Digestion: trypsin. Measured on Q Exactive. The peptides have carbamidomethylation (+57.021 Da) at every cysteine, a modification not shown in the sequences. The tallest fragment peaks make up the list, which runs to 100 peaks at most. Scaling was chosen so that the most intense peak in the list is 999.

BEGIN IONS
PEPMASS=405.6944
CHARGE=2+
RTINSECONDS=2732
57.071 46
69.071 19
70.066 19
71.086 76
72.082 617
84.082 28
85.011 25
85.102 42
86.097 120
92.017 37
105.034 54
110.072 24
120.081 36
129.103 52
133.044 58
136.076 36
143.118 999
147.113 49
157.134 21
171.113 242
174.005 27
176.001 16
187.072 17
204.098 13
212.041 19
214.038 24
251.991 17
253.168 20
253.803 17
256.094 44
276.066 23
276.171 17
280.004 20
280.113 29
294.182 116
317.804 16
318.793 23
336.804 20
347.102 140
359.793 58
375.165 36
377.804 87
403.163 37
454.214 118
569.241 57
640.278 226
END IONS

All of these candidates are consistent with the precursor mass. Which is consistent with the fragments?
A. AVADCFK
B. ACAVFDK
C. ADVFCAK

Candidate A. b and y ions with a match: 6 for A, 1 for B and 2 for C.

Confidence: 98%
Assigned peaks: a2+ = 143.118, imm. V = 72.082, b2+ = 171.113, y5+ = 640.278, int(ADC) = 347.102, y3+ = 454.214, y2+ = 294.182, imm. C(cam) = 133.044, y4+ = 569.241, y1-H2O+ = 129.103, y1+ = 147.113, imm. F = 120.081, imm. K-NH3 = 84.082, int(DC) = 276.066, y2-H2O+ = 276.171, int(AD) = 187.072